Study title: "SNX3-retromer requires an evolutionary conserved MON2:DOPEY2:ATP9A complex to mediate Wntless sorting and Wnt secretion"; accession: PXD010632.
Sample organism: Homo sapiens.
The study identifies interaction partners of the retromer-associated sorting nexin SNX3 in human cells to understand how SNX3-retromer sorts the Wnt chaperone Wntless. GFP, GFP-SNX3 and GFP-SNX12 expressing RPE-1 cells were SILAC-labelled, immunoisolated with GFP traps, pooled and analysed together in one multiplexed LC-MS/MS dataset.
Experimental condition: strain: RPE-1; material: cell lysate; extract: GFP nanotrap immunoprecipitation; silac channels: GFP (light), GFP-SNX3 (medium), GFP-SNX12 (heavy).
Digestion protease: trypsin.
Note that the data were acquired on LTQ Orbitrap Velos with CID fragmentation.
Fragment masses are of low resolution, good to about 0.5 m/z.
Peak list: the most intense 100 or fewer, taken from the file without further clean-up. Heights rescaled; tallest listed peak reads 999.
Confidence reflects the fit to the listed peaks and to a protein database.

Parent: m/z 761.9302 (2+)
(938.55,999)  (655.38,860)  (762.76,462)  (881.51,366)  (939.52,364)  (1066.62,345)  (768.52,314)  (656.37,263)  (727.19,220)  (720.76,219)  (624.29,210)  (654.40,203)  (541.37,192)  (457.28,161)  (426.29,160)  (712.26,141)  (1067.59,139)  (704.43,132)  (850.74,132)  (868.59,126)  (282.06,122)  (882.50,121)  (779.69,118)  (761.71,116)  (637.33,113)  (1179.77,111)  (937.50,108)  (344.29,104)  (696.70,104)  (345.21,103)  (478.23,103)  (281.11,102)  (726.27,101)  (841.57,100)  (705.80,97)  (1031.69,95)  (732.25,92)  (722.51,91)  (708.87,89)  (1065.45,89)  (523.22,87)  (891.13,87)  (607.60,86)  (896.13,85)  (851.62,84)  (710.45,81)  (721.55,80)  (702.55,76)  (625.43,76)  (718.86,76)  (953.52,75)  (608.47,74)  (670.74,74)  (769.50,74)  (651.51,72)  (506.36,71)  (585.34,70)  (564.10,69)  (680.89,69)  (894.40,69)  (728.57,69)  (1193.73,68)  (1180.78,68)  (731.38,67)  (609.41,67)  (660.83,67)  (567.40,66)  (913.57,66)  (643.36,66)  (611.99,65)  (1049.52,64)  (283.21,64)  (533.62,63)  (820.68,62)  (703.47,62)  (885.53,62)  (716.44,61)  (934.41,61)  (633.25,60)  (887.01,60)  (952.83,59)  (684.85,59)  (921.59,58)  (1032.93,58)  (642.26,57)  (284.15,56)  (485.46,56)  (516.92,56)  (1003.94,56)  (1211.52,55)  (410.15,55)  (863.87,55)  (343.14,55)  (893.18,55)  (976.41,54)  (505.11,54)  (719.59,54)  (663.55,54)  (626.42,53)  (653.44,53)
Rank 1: TLELQGLINDLQR(+10.01)
Confidence: very high
Mods: a heavy SILAC label on R13 | Formula: C59[13C]6H113N15[15N]4O22 | Calculated monoisotopic mass: 1521.8390 Da | Precursor mass error: +4.5 ppm | Share of listed intensity explained: 45% | Bond coverage: 8 of 12 | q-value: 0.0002 | Protein's organism: Homo sapiens | Measured neutral mass: 1521.846 Da | Order not shown by the fragments: T1-E3, L11-R13
Peak identities: 938.55 (y8); 655.38 (y5); 881.51 (y7); 939.52 (y8+i); 1066.62 (y9); 768.52 (y6); 656.37 (y5+i); 624.29 (b6-H2O); 541.37 (y4); 457.28 (b4); 426.29 (y3); 1067.59 (y9+i); 868.59 (b8); 882.50 (y7+i); 637.33 (y5-H2O); 1179.77 (y10); 344.29 (b3); 769.50 (y6+i); 585.34 (b5); 1193.73 (b11-NH3); 1180.78 (y10+i); 567.40 (b5-H2O); 921.59 (y8-NH3)